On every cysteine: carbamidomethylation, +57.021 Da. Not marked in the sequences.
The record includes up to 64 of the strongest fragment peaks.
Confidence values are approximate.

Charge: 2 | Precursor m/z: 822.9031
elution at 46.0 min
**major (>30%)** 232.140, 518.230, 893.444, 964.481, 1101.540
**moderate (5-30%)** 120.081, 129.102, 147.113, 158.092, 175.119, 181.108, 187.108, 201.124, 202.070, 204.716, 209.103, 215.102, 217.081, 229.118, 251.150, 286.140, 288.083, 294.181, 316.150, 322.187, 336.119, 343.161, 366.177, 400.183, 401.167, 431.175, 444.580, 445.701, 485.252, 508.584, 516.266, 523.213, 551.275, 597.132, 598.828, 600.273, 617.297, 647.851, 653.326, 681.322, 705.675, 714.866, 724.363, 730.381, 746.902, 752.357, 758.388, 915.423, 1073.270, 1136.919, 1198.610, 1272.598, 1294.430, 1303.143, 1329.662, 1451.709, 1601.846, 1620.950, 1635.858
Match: TDVDLHAYIVGNDGR
Match confidence: 99%
Formula: C70H109N21O25
Monoisotopic mass: 1643.7903 Da
Error: +0.8 ppm
Cleavages seen: 11 of 14
Protein match: Nidogen-2 (NID2, Q14112)
Protein positions: 550-564
Observed mass: 1643.792 Da
Order not shown by the fragments: T1-D2, G11-D13
Peak annotations: 175.119: y1; 232.140: y2; 518.230: y5; 617.297: y6; 730.381: y7; 893.444: y8; 964.481: y9; 1101.540: y10; 551.275: y10++; 1329.662: y12; 714.866: y13++; 217.081: b2; 316.150: b3; 431.175: b4; 681.322: b6; 752.357: b7; 915.423: b8; 158.092: y1-NH3; 600.273: y6-NH3; 653.326: a6; 724.363: a7; 181.108: internal HA-CO; 187.108: internal DV-CO; 201.124: internal DL-CO; 209.103: internal HA; 215.102: internal DV; 229.118: internal DL; 251.150: internal LH; 322.187: internal LHA; 366.177: internal DLH; 485.252: internal LHAY

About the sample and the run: The sample originates from Homo sapiens. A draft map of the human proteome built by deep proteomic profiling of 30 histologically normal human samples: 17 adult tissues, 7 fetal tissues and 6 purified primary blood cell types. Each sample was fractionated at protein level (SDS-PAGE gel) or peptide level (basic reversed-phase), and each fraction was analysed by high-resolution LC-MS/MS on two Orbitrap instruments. Experimental condition: clinical group: histologically normal; time: adult; material: esophagus; extract: basic reversed-phase peptide fractionation; method: basic reversed-phase fractionation, LTQ Orbitrap Elite; fraction: 09. Fragmentation mode: HCD.